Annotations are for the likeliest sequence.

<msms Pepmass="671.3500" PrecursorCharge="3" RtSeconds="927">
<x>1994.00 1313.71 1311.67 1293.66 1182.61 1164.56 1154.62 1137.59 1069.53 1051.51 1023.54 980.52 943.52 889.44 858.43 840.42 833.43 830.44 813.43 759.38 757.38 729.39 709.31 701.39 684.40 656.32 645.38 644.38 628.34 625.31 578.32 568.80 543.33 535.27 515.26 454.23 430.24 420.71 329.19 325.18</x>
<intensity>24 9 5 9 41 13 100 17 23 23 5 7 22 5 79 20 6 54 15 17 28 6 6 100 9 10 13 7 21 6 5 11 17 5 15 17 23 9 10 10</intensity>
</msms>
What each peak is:
329.19,y3+
430.24,y4+
543.33,y5+
644.38,y6+
701.39,y7+
830.44,y8+
943.52,y9+
1154.62,y11+
515.26,b5+
628.34,b6+
757.38,b7+
858.43,b8+
1069.53,b10+
535.27,b10++
1182.61,b11+
1137.59,y11-NH3+
568.80,y11-H2O++
840.42,b8-H2O+
420.71,b8-H2O++
1051.51,b10-H2O+
833.43,b16-H2O++
729.39,a7+
454.23,int. PNLE
Peptide call: GSRVDIETPNLEGTLTGPR
Estimated confidence: very high
PTMs: none; Molecular formula: C84H142N26O31; Matched intensity: 79%; Bond coverage: 11 of 18; Taxon: Homo sapiens; Measured neutral mass: 2011.028 Da; Stretches of unproven order: G1-D5, P9-N10, G17-R19

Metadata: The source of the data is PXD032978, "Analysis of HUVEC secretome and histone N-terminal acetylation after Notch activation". Organism of origin: Homo sapiens. Sample details: strain: HUVEC; method: timsTOF Pro DDA-PASEF positive mode, C18 nanoLC. Enzyme used for proteolysis: trypsin.